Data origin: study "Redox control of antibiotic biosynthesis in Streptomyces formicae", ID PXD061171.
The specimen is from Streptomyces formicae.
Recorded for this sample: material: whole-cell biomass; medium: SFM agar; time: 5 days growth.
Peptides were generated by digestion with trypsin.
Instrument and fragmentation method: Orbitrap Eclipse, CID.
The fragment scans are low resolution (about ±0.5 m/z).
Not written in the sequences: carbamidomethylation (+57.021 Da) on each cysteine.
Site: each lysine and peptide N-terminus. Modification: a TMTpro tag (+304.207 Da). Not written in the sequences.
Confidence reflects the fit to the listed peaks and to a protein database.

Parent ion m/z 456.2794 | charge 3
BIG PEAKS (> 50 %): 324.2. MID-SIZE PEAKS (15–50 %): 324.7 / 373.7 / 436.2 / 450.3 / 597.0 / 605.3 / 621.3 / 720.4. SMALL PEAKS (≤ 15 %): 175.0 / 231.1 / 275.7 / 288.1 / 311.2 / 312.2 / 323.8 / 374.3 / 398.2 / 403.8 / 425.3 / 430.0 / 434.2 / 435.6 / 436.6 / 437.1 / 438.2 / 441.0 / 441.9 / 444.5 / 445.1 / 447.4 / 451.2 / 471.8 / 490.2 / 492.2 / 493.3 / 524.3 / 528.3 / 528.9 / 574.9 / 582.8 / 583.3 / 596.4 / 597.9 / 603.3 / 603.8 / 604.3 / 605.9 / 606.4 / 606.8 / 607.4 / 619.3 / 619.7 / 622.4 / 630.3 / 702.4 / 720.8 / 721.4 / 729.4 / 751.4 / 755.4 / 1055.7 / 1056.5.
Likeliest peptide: RADVPVIHR
Assignment confidence: 99%
Modified residues: only the fixed ones; Theoretical neutral mass: 1365.8166 Da; Taxon: Streptomyces formicae; Observed mass: 1365.816 Da; Residues the ladder does not order: R1-D3, P5-V6
Peak identities:
- y1, 175.0
- y5++, 311.2
- b3++, 324.2
- b4++, 373.7
- y3, 425.3
- prec-H2O+++, 450.3
- b6++, 471.8
- b7++, 528.3
- b8++, 597.0
- a3, 619.3
- y5, 621.3
- y5 iso1, 622.4
- b3-NH3, 630.3
- y6, 720.4
- b7, 1055.7
- b7 iso1, 1056.5